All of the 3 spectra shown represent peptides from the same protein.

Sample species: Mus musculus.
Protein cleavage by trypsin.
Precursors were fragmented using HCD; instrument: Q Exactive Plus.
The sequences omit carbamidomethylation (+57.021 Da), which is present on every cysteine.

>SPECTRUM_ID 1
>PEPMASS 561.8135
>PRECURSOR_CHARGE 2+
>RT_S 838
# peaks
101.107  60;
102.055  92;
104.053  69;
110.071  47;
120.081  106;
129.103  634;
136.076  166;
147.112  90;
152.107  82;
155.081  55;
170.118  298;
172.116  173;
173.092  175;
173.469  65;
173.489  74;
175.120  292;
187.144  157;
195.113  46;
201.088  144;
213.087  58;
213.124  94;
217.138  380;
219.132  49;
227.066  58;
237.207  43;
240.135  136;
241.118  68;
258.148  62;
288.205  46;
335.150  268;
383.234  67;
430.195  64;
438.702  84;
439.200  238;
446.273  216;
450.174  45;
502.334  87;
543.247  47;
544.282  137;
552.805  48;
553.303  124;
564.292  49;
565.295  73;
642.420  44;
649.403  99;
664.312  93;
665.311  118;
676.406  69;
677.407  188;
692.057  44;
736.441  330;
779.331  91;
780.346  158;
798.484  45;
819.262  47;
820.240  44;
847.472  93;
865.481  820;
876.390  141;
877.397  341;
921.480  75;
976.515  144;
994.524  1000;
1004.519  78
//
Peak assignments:
- 175.12: y1+ +R
- 288.21: y2+ +L
- 502.33: y3+ +K(hib)
- 649.40: y4+ +F
- 736.44: y5+ +S
- 865.48: y6+ +E
- 994.52: y7+ +E
- 258.15: b2+ +KE
- 847.47: y6-H2O+
- 976.52: y7-H2O+
- 240.14: b2-H2O+
- 241.12: b2-NH3+
- 101.11: a1+
- 552.81: precursor-H2O++
- 553.30: precursor-NH3++
- 102.06: immonium E
- 120.08: immonium F
Candidates:
  KEESFK(hib)LR, highly likely

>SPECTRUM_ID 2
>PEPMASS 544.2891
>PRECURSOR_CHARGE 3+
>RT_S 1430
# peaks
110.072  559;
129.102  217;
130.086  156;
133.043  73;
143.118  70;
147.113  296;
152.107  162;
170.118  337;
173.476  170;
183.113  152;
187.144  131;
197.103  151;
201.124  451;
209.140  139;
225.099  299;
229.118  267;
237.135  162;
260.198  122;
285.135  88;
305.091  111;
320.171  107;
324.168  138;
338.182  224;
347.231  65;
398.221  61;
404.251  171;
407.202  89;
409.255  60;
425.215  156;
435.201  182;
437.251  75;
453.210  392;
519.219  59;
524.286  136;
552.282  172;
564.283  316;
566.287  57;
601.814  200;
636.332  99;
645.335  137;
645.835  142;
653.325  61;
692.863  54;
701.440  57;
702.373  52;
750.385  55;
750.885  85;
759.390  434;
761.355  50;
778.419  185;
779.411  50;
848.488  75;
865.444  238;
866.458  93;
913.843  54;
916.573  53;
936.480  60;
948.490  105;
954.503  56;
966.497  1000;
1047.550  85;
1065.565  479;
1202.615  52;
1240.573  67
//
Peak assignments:
- 147.11: y1+ +K
- 260.20: y2+ +L
- 347.23: y3+ +S
- 404.25: y4+ +G
- 564.28: y5+ +C
- 778.42: y6+ +K(hib)
- 865.44: y7+ +S
- 966.50: y8+ +T
- 1065.57: y9+ +V
- 1202.62: y10+ +H
- 601.81: y10++
- 645.34: y11++ +S
- 759.39: y13++ +DL
- 229.12: b2+ +ID
- 566.29: b5+ +LSH
- 129.10: y1-H2O+
- 130.09: y1-NH3+
- 948.49: y8-H2O+
- 1047.55: y9-H2O+
- 524.29: y9-H2O++
- 636.33: y11-H2O++
- 692.86: y12-H2O++
- 750.39: y13-H2O++
- 750.89: y13-NH3++
- 201.12: a2+
- 197.10: int. SH-CO
- 209.14: int. HV-CO
- 225.10: int. SH
- 237.14: int. HV
- 305.09: int. CGS
- 320.17: int. LSH-H2O
- 324.17: int. SHV
- 338.18: int. LSH
- 425.22: int. SHVT
- 437.25: int. LSHV
- 453.21: int. DLSH
- 110.07: immonium H
- 133.04: immonium C(cam)
- 645.84: y11++ iso1
Candidates:
  IDLSHVTSK(hib)CGSLK, highly likely

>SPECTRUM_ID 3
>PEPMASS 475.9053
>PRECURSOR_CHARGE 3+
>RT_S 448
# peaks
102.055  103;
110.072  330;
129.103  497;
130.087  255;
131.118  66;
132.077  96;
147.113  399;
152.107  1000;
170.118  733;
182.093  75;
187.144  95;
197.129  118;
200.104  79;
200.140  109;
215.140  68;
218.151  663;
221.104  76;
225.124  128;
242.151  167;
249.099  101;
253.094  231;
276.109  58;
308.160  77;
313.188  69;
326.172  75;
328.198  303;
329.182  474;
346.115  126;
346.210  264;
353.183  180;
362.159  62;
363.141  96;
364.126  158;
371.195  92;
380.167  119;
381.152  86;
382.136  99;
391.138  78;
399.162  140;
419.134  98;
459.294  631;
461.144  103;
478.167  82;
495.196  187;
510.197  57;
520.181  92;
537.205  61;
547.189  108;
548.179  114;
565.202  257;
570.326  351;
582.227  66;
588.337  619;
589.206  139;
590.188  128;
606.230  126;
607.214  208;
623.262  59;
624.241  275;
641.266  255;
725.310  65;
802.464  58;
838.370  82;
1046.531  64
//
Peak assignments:
- 147.11: y1+ +K
- 218.15: y2+ +A
- 346.21: y3+ +Q
- 459.29: y4+ +L
- 588.34: y5+ +E
- 802.46: y6+ +K(hib)
- 1046.53: y8+ +DE
- 380.17: b3+ +NQH
- 495.20: b4+ +D
- 624.24: b5+ +E
- 838.37: b6+ +K(hib)
- 129.10: y1-H2O+
- 130.09: y1-NH3+
- 200.14: y2-H2O+
- 328.20: y3-H2O+
- 329.18: y3-NH3+
- 570.33: y5-H2O+
- 362.16: b3-H2O+
- 363.14: b3-NH3+
- 478.17: b4-NH3+
- 606.23: b5-H2O+
- 607.21: b5-NH3+
- 200.10: int. QA
- 242.15: int. LQ
- 253.09: int. HD
- 313.19: int. LQA
- 353.18: int. ELQ-H2O
- 364.13: int. HDE-H2O
- 371.20: int. ELQ
- 381.15: int. QHD
- 382.14: int. HDE
- 510.20: int. QHDE
- 102.06: immonium E
- 110.07: immonium H
Candidates:
  NQHDEK(hib)ELQAK, highly likely

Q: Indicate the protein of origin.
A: Microtubule-associated protein 2 (Map2, P20357).